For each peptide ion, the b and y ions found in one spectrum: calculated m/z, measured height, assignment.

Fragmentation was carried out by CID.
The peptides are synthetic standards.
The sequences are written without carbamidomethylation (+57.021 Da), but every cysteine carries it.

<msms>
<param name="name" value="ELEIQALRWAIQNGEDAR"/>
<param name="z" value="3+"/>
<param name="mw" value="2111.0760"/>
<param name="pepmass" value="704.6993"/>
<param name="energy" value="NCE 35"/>
<x>243.134 246.156 274.127 331.149 361.183 372.177 395.178 451.720 477.274 485.261 487.239 490.226 547.247 570.314 580.278 605.833 613.319 658.329 661.290 662.375 684.356 714.871 726.404 750.389 783.425 789.349 797.440 814.419 870.961 876.457 902.433 935.482 953.541 969.489 973.470 992.024 1139.621 1159.549 1210.658 1323.742 1451.801 1622.865</x>
<rel>4 12 1 1 9 4 9 13 9 4 3 15 42 25 10 95 6 26 54 100 14 18 46 27 39 49 9 39 23 20 38 50 12 14 5 4 2 3 17 8 1 1</rel>
<label>"b2" "y2" "y5²⁺" "y6²⁺" "y3" "b3" "y7²⁺" "y8²⁺" "b8²⁺" "b4" "y9²⁺" "y4" "y5" "b9²⁺" "y10²⁺" "b10²⁺" "b5" "y11²⁺" "y6" "b11²⁺" "b6" "y12²⁺" "b12²⁺" "y13²⁺" "b13²⁺" "y7" "b7" "y14²⁺" "y15²⁺" "b15²⁺" "y8" "y16²⁺" "b8" "b17²⁺" "y9" "y17²⁺" "b9" "y10" "b10" "b11" "b12" "b14"</label>
</msms>

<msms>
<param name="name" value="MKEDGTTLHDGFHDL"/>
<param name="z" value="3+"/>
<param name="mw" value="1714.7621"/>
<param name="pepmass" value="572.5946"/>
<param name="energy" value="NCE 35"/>
<x>195.096 247.129 260.143 266.132 281.121 352.156 382.168 384.188 389.185 420.685 477.227 504.212 507.240 527.751 531.256 561.234 564.753 578.275 588.278 593.264 606.786 662.281 664.299 666.798 703.305 728.821 735.328 763.329 792.841 792.868 840.363 876.413 953.448 1013.472 1054.495 1128.499 1155.543 1185.521 1212.564 1327.591 1332.589</x>
<rel>1 5 8 1 1 1 1 4 6 13 4 6 35 9 5 6 6 1 8 1 12 1 23 4 13 100 28 3 23 23 10 4 2 2 1 1 1 1 1 1 1</rel>
<label>"b3²⁺" "y2" "b2" "y4²⁺" "b5²⁺" "y6²⁺" "b7²⁺" "y3" "b3" "y7²⁺" "y8²⁺" "b4" "b9²⁺" "y9²⁺" "y4" "b5" "b10²⁺" "y10²⁺" "y5" "b11²⁺" "y11²⁺" "b6" "y12²⁺" "b12²⁺" "y6" "y13²⁺" "b13²⁺" "b7" "b14²⁺" "y14²⁺" "y7" "b8" "y8" "b9" "y9" "b10" "y10" "b11" "y11" "y12" "b12"</label>
</msms>

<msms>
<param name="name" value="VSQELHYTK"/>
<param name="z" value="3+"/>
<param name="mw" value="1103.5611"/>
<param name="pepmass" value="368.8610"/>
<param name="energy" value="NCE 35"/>
<x>147.113 187.108 206.116 248.160 274.645 315.166 331.187 347.680 395.708 411.224 429.211 444.209 459.738 479.735 503.254 548.283 557.293 661.367 694.352 790.409 857.415 958.463</x>
<rel>1 6 1 1 1 1 5 29 2 1 1 2 27 1 100 1 1 1 1 1 1 1</rel>
<label>"y1" "b2" "y3²⁺" "y2" "y4²⁺" "b3" "y5²⁺" "b6²⁺" "y6²⁺" "y3" "b7²⁺" "b4" "y7²⁺" "b8²⁺" "y8²⁺" "y4" "b5" "y5" "b6" "y6" "b7" "b8"</label>
</msms>

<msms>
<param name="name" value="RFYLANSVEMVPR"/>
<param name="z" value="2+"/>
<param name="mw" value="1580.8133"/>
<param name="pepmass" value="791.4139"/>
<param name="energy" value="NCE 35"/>
<x>272.172 304.177 371.240 383.206 409.215 426.722 466.237 467.240 476.256 502.281 540.777 558.298 580.324 606.298 631.323 651.361 655.832 704.358 713.363 730.392 765.404 817.424 852.436 931.467 951.505 1002.504 1080.547 1115.588 1211.588 1278.651 1310.656 1407.709 1425.719</x>
<rel>13 1 4 1 3 5 1 8 1 82 7 1 5 4 8 9 1 1 3 9 13 16 9 17 13 21 100 13 26 24 51 9 41</rel>
<label>"y2" "b2" "y3" "b6²⁺" "y7²⁺" "b7²⁺" "y8²⁺" "b3" "b8²⁺" "y4" "b9²⁺" "y10²⁺" "b4" "b10²⁺" "y5" "b5" "b11²⁺" "b12²⁺" "y12²⁺" "y6" "b6" "y7" "b7" "y8" "b8" "y9" "b9" "y10" "b10" "y11" "b11" "b12" "y12"</label>
</msms>

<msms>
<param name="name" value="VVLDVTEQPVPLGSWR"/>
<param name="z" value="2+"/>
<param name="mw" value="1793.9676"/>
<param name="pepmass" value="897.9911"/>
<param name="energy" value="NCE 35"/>
<x>312.228 361.198 427.255 448.230 456.259 505.252 520.288 526.324 618.336 627.371 635.333 684.867 715.389 742.381 756.414 798.923 814.457 848.457 884.472 911.510 981.525 1039.568 1080.594 1168.611 1177.646 1269.659 1290.730 1347.752 1368.727 1434.784 1483.754 1596.838 1620.863</x>
<rel>1 2 4 2 1 9 1 6 1 3 1 1 100 2 13 8 2 1 45 78 3 24 57 9 1 15 7 2 2 2 1 1 2</rel>
<label>"b3" "y2" "b4" "y3" "y8²⁺" "y4" "y9²⁺" "b5" "y5" "b6" "y11²⁺" "y12²⁺" "y6" "y13²⁺" "b7" "y14²⁺" "y7" "y15²⁺" "b8" "y8" "b9" "y9" "b10" "y10" "b11" "y11" "b12" "b13" "y12" "b14" "y13" "y14" "b15"</label>
</msms>

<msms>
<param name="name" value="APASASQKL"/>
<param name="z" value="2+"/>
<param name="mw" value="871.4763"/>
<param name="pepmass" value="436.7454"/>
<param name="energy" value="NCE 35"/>
<x>132.102 169.097 238.147 240.134 260.197 273.666 317.182 327.166 352.701 371.198 388.255 398.203 401.227 475.287 485.235 546.325 613.294 633.357 704.394 741.389 801.446</x>
<rel>3 13 1 12 13 1 1 8 3 13 3 10 100 15 4 13 16 19 33 12 2</rel>
<label>"y1" "b2" "y4²⁺" "b3" "y2" "y5²⁺" "y6²⁺" "b4" "y7²⁺" "b8²⁺" "y3" "b5" "y8²⁺" "y4" "b6" "y5" "b7" "y6" "y7" "b8" "y8"</label>
</msms>

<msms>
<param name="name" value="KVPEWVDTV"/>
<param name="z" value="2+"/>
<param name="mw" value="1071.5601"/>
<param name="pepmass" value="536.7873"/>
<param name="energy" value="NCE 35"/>
<x>219.134 228.171 325.223 334.161 370.211 433.229 454.266 478.248 619.309 640.345 739.414 748.351 845.404 854.441 944.472 955.488</x>
<rel>16 35 3 29 2 19 26 100 23 41 79 3 91 28 1 41</rel>
<label>"y2" "b2" "b3" "y3" "b6²⁺" "y4" "b4" "b8²⁺" "y5" "b5" "b6" "y6" "y7" "b7" "y8" "b8"</label>
</msms>

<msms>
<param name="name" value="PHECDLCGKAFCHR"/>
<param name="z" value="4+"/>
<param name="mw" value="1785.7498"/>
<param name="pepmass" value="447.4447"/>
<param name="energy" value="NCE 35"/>
<x>158.074 175.119 207.097 230.776 235.119 262.600 273.475 292.482 310.142 312.178 320.113 345.661 345.825 364.162 366.488 376.655 383.520 390.167 409.708 421.862 438.219 456.671 472.209 475.206 485.181 492.534 518.220 518.234 524.192 538.220 563.906 574.776 584.747 619.277 632.290 639.219 658.282 690.314 712.305 738.297 752.303 776.826 818.409 845.356 912.334 969.355 1035.461</x>
<rel>1 3 1 1 10 4 1 1 2 4 18 18 18 2 1 15 41 1 3 3 57 1 6 5 1 1 100 100 5 2 13 16 3 2 7 43 3 3 1 1 8 1 1 1 1 1 1</rel>
<label>"y3³⁺" "y1" "y4³⁺" "y5³⁺" "b2" "b4²⁺" "y6³⁺" "y7³⁺" "y4²⁺" "y2" "b5²⁺" "y5²⁺" "y8³⁺" "b3" "b9³⁺" "b6²⁺" "y9³⁺" "b10³⁺" "y6²⁺" "y10³⁺" "y7²⁺" "b7²⁺" "y3" "y11³⁺" "b8²⁺" "b12³⁺" "y12³⁺" "y8²⁺" "b4" "b13³⁺" "y13³⁺" "y9²⁺" "b10²⁺" "y4" "y10²⁺" "b5" "b11²⁺" "y5" "y11²⁺" "b12²⁺" "b6" "y12²⁺" "y6" "y13²⁺" "b7" "b8" "y8"</label>
</msms>

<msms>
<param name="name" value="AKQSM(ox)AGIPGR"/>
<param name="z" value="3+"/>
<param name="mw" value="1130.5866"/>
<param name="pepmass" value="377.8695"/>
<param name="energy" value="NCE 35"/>
<x>164.603 165.100 175.119 200.139 221.642 232.140 250.153 281.636 285.672 317.155 328.198 329.193 345.666 359.189 402.208 402.705 415.230 442.277 450.734 466.735 499.299 530.782 562.265 570.336 633.302 690.324 803.408 804.403</x>
<rel>1 12 5 7 1 5 2 3 2 6 1 100 9 6 44 26 1 8 2 11 8 1 2 3 2 7 7 3</rel>
<label>"b3²⁺" "y3²⁺" "y1" "b2" "y4²⁺" "y2" "y5²⁺" "b5²⁺" "y6²⁺" "b6²⁺" "b3" "y3" "b7²⁺" "y7²⁺" "b8²⁺" "y8²⁺" "b4" "y4" "b9²⁺" "y9²⁺" "y5" "y10²⁺" "b5" "y6" "b6" "b7" "b8" "y8"</label>
</msms>

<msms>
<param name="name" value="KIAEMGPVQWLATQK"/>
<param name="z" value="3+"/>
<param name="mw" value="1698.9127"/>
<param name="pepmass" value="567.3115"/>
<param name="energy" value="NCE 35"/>
<x>224.132 242.186 275.171 280.674 287.157 313.223 364.194 373.713 376.219 413.728 437.743 442.266 447.256 477.758 487.277 535.803 560.340 570.797 573.307 627.339 630.328 662.858 694.356 713.382 727.381 729.874 746.420 777.411 786.416 826.449 874.478 954.508 973.547 1070.599 1127.621 1140.587</x>
<rel>1 3 5 2 1 7 13 35 62 29 36 25 94 92 3 10 43 1 11 97 27 79 5 12 2 9 100 31 4 33 30 17 1 1 2 1</rel>
<label>"y4²⁺" "b2" "y2" "y5²⁺" "b5²⁺" "b3" "b7²⁺" "y6²⁺" "y3" "b8²⁺" "y7²⁺" "b4" "y4" "b9²⁺" "y8²⁺" "y9²⁺" "y5" "b10²⁺" "b5" "b11²⁺" "b6" "b12²⁺" "y12²⁺" "b13²⁺" "b7" "y13²⁺" "y6" "b14²⁺" "y14²⁺" "b8" "y7" "b9" "y8" "y9" "y10" "b10"</label>
</msms>

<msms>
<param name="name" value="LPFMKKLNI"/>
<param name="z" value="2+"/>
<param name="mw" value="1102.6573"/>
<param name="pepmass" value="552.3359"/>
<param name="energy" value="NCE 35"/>
<x>211.144 244.166 246.145 308.213 358.213 359.229 373.225 373.733 429.767 447.267 486.789 487.324 489.253 495.794 615.419 617.348 745.443 746.459 858.527 893.528 972.570 990.581</x>
<rel>2 1 1 1 2 1 1 1 3 19 15 15 1 100 5 1 2 7 3 10 1 2</rel>
<label>"b2" "y4²⁺" "y2" "y5²⁺" "b3" "y3" "b6²⁺" "y6²⁺" "b7²⁺" "y7²⁺" "b8²⁺" "y4" "b4" "y8²⁺" "y5" "b5" "b6" "y6" "b7" "y7" "b8" "y8"</label>
</msms>